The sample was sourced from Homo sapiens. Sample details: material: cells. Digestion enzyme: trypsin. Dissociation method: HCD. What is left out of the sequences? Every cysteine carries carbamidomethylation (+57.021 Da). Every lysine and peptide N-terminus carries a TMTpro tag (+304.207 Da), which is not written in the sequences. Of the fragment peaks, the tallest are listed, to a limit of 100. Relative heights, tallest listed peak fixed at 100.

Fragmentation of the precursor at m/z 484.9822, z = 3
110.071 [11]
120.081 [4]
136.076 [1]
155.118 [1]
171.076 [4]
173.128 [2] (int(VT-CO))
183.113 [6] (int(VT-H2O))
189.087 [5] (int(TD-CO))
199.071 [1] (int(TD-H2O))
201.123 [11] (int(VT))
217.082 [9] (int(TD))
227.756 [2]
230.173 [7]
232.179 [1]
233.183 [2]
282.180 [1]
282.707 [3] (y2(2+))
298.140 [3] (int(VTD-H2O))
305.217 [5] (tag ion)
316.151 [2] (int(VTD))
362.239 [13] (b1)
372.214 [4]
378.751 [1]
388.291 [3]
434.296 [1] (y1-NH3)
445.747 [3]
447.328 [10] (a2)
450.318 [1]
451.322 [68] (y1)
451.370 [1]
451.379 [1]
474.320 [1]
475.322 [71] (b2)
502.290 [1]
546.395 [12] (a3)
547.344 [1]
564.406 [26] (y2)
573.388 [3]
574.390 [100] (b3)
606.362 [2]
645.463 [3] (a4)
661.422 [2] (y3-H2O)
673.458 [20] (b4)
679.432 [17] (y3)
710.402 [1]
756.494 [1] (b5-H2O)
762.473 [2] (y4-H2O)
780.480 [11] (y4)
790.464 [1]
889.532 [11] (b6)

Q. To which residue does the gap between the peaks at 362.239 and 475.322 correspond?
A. The spacing comes out at 113.083. That corresponds to leucine or isoleucine (L/I), residue mass 113.084.

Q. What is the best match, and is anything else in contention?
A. GLVVTDLK
Reliability: 0.99

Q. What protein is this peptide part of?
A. Chitinase domain-containing protein 1 (CHID1, Q9BWS9), residues 49 to 56.

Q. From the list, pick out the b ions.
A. b1, b2, b3, b4 and b6.

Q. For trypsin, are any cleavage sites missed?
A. Missed cleavages: none.